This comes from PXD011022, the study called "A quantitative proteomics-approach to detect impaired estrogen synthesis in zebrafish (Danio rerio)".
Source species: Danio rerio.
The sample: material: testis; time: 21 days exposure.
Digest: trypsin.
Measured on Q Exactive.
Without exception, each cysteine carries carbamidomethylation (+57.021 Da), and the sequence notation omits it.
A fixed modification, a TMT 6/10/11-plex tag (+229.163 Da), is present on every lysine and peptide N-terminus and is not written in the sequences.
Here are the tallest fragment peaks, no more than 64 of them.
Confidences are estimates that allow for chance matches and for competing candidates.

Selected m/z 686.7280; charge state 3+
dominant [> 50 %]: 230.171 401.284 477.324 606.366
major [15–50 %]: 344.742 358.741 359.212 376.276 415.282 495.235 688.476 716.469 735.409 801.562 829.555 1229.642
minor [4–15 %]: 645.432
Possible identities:
#1 EKIPPNWEETK 99%
Modified residues: only the fixed ones; Calculated monoisotopic mass: 2057.1766 Da; Error: -7.0 ppm; Share of listed intensity explained: 82%; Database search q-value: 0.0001; Source protein: Apolipoprotein A-Ib (apoa1b, A0A0R4IKF0); Position in protein: 166-176; Measured neutral mass: 2057.162 Da
What each peak is: 230.171 (intact tag), 358.741 (b2²⁺), 359.212 (b1), 376.276 (y1), 415.282 (b3²⁺), 477.324 (y2), 495.235 (internal PPNW), 606.366 (y3), 688.476 (a2), 716.469 (b2), 735.409 (y4), 801.562 (a3), 829.555 (b3), 1229.642 (y8)